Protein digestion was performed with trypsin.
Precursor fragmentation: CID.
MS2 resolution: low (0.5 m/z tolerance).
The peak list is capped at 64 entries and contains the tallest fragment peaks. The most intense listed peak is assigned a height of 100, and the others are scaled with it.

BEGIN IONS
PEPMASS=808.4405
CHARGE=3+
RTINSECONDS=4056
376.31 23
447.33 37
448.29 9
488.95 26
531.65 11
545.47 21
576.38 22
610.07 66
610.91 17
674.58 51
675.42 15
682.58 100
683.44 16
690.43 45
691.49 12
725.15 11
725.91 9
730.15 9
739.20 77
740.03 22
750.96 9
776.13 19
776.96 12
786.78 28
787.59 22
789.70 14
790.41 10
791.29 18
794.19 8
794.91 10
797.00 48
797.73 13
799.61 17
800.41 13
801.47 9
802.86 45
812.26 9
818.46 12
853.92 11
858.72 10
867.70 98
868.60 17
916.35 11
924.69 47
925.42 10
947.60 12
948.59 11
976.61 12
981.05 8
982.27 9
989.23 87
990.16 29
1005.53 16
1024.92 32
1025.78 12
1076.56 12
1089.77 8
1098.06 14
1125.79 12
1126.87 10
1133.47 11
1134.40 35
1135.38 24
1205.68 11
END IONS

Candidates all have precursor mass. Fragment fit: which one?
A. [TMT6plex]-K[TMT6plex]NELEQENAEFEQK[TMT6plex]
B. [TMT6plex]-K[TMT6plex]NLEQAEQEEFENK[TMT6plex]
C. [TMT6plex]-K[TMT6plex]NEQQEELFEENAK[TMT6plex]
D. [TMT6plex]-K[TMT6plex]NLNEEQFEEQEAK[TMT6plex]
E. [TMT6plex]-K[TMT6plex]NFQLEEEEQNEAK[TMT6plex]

Option E.

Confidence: very high, 99%
Assigned peaks: 376.31 -> y1, 447.33 -> y2, 448.29 -> y2 iso1, 488.95 -> b4++, 545.47 -> b5++, 576.38 -> y3, 610.07 -> b6++, 674.58 -> b7++, 690.43 -> y4, 691.49 -> y4 iso1, 739.20 -> b8++, 802.86 -> precursor-H2O+++, 818.46 -> y5, 867.70 -> b10++, 924.69 -> b11++, 947.60 -> y6, 976.61 -> b4, 989.23 -> b12++, 1024.92 -> b13++, 1076.56 -> y7, 1089.77 -> b5, 1205.68 -> y8